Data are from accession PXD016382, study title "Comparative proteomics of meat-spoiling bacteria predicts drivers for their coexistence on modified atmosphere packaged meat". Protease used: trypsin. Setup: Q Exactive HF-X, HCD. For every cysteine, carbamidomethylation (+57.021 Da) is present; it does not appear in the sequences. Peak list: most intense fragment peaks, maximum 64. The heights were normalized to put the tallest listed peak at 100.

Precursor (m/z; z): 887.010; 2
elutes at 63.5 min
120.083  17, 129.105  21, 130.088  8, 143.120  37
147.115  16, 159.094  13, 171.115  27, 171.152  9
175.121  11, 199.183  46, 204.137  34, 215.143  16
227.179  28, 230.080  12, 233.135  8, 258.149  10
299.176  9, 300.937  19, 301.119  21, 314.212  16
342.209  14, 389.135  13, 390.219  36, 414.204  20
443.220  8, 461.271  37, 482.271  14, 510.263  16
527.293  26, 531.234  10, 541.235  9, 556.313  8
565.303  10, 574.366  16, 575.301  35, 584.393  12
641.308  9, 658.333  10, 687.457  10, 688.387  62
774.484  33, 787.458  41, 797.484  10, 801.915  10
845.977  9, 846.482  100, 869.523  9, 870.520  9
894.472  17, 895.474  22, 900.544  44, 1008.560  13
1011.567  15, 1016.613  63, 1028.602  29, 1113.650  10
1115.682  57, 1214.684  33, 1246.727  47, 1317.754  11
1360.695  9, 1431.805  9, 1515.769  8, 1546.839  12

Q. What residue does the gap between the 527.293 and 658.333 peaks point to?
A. Observed 131.040, residue mass 131.040, matched to methionine (M).

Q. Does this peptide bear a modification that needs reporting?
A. None.

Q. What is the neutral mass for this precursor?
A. Evaluating 2 × (m/z − 1.00728) gives 1772.005 Da.

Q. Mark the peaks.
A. 147.115 is y1 +K, 574.366 is y6, 687.457 is y7 +L, 774.484 is y8 +S, 1016.613 is y10 +EI, 1115.682 is y11 +V, 1246.727 is y12 +M, 1317.754 is y13 +A, 1431.805 is y14 +N, 1546.839 is y15 +D, 227.179 is b2 +LL, 342.209 is b3 +D, 527.293 is b5 +NA, 658.333 is b6 +M, 129.105 is y1-H2O, 130.088 is y1-NH3, 510.263 is b5-NH3, 641.308 is b6-NH3, 199.183 is a2, 314.212 is a3, 258.149 is internal-GTV, 301.119 is internal-DNA, 414.204 is internal-LDNA

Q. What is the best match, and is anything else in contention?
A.
1. LLDNAMVEISLLGGTVK (99%)